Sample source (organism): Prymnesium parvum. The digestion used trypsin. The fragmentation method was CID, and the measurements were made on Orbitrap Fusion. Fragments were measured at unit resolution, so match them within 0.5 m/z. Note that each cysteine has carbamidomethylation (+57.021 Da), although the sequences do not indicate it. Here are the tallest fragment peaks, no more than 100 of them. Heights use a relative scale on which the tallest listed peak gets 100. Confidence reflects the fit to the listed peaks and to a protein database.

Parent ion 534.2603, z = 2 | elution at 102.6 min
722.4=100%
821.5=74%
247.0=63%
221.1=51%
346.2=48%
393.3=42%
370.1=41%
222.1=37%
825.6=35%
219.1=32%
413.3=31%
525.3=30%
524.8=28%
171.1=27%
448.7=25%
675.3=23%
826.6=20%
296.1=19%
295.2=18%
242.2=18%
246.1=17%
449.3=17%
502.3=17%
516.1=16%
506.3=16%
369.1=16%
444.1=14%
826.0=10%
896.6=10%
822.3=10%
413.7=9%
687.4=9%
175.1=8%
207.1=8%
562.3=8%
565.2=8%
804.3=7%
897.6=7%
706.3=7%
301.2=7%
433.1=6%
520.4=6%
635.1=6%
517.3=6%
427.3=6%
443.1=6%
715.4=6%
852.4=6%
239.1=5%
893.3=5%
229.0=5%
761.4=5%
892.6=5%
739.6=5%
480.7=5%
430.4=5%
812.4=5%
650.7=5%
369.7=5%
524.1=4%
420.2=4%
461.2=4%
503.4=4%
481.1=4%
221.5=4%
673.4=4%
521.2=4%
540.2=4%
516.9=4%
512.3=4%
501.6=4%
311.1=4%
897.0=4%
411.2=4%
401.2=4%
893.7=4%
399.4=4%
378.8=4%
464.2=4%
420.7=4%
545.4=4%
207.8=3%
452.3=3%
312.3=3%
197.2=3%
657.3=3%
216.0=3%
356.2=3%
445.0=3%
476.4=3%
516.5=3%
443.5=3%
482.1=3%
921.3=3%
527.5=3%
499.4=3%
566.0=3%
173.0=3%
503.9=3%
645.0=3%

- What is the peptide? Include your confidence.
  DMVSELFAR, 99%

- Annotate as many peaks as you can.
  175.1 = y1 | 219.1 = a2 | 246.1 = y2 | 247.0 = b2 | 346.2 = b3 | 393.3 = y3 | 433.1 = b4 | 506.3 = y4 | 525.3 = prec-H2O++ | 562.3 = b5 | 657.3 = b6-H2O | 675.3 = b6 | 722.4 = y6 | 821.5 = y7 | 822.3 = y7 M+1

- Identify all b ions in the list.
  b2, b3, b4, b5 and b6.